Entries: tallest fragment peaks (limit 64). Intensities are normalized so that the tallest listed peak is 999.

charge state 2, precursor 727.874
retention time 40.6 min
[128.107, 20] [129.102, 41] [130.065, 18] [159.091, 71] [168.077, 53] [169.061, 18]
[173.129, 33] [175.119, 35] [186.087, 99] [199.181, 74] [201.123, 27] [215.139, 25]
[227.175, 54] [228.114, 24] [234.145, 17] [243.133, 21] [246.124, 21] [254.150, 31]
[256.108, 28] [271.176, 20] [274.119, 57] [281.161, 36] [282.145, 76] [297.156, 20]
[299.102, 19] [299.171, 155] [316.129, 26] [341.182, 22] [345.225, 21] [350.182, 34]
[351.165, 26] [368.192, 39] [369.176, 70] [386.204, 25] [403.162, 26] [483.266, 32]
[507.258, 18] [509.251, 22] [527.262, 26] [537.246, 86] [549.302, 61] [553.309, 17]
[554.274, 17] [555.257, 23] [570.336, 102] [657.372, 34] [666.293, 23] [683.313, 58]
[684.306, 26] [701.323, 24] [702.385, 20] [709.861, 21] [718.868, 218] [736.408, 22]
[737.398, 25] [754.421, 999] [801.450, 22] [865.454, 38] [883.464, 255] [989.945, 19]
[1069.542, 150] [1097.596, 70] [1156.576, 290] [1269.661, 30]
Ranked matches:
1. QGISWEPSPGAGIR (99%)
Modifications: none | Elemental formula: C64H99N19O20 | Intensity explained: 78% | Bond coverage: 9 of 13 | Protein match: T-cell surface glycoprotein CD1e, membrane-associated (CD1E, P15812) | Protein positions: 151-164 | Taxon: Homo sapiens | Precursor neutral mass: 1453.733 Da
Peak assignments:
imm(W): 159.09
b(2)-H2O: 168.08
b(2)-NH3: 169.06
int(IS-CO): 173.13
y(1): 175.12
b(2): 186.09
int(IS): 201.12
int(SW-CO): 246.12
int(SW-H2O): 256.11
a(3): 271.18
int(SW): 274.12
b(3)-H2O: 281.16
b(3)-NH3: 282.15
b(3): 299.17
int(WE): 316.13
y(3): 345.23
b(4)-H2O: 368.19
b(4)-NH3: 369.18
b(4): 386.20
int(SWE): 403.16
y(6)-NH3: 553.31
b(5)-H2O: 554.27
b(5)-NH3: 555.26
y(6): 570.34
y(7): 657.37
b(6)-H2O: 683.31
b(6): 701.32
p-H2O++: 718.87
y(8)-H2O: 736.41
y(8)-NH3: 737.40
y(8): 754.42
y(9)-H2O: 865.45
y(9): 883.46
y(10): 1069.54
y(11): 1156.58
y(12): 1269.66

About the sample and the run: Species of origin: Homo sapiens. Fragment ions were generated by HCD.